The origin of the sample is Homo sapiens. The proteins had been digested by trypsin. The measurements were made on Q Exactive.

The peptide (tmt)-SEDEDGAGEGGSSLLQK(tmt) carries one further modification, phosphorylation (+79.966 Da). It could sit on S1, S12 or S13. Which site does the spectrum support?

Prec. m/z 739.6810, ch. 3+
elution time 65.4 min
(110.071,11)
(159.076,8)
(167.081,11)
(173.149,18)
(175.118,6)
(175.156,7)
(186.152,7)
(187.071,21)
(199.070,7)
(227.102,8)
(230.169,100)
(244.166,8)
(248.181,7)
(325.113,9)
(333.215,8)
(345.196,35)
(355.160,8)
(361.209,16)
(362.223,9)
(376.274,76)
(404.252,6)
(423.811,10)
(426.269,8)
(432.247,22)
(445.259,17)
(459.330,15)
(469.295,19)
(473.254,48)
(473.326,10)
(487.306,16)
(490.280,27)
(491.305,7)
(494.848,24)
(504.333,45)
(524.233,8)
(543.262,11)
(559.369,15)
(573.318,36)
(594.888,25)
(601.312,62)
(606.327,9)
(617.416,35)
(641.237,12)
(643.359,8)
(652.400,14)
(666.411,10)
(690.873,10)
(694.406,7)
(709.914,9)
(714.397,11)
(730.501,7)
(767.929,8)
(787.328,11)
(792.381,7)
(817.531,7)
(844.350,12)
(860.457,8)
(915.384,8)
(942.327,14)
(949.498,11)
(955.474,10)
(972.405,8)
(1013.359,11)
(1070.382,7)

When tested against b3 at 641.237, b6 at 942.327 and b7 at 1013.359, the placement at S1 holds and the placement at S12 does not. When tested against b3 at 641.237, b6 at 942.327 and b7 at 1013.359, the placement at S1 holds and the placement at S13 does not. It is on S1, making the peptide (tmt)-S(ph)EDEDGAGEGGSSLLQK(tmt).

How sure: high
Ions assigned: 230.17 -> tag ion, 376.27 -> y1, 504.33 -> y2, 617.42 -> y3, 487.31 -> y2-NH3, 942.33 -> b6, 844.35 -> b6-H3PO4, 641.24 -> b3, 787.33 -> b5-H3PO4, 1013.36 -> b7, 543.26 -> b3-H3PO4, 915.38 -> b7-H3PO4, 972.41 -> b8-H3PO4, 730.50 -> y4, 817.53 -> y5, 1070.38 -> b8